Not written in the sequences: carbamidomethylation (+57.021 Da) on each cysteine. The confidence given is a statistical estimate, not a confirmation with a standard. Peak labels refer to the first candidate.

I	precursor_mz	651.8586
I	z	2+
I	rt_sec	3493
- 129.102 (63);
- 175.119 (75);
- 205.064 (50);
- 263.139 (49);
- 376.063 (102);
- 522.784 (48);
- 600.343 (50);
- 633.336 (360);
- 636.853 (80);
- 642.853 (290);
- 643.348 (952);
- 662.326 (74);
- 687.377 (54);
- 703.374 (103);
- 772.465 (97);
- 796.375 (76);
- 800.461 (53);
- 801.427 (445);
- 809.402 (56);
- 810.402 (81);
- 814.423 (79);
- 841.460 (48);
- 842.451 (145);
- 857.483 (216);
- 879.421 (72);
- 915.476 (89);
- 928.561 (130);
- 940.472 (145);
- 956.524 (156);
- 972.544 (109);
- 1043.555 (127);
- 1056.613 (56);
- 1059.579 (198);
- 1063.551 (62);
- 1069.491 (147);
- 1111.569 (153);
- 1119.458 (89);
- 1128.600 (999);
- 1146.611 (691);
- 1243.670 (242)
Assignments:
- y1, 175.12
- b6, 600.34
- prec-H2O^2+, 642.85
- prec-NH3^2+, 643.35
- b7, 687.38
- y7, 703.37
- a8, 772.47
- b8, 800.46
- b9, 857.48
- y10, 972.54
- y11, 1059.58
- b12-NH3, 1111.57
- b12, 1128.60
- y12, 1146.61
Best hit: RSSGIVSLGVGDR
Assignment confidence: 0.99
Lower-ranked matches: none
Molecular formula: C53H95N19O19; Explained intensity: 57%; Backbone bonds with an ion: 8 of 12; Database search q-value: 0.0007; Species: Homo sapiens; Precursor neutral mass: 1301.703 Da; Cleavage: one end was not made by the enzyme

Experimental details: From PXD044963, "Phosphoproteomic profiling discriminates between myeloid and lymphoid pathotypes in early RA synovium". Source species: Homo sapiens. Pilot study testing whether label-free phosphoproteome and total proteome profiling of small pre-treatment synovial biopsies from treatment-naive early rheumatoid arthritis patients can distinguish histological pathotypes and active kinase signalling. Eight biopsies were analysed, four of lymphoid and four of myeloid pathotype, and phosphosites were also correlated with clinical scores. Recorded for this sample: material: synovial tissue biopsy; clinical group: rheumatoid arthritis, myeloid pathotype; treatment: none (treatment-naive); extract: total proteome. Cleaved with trypsin. Instrument used: Q Exactive.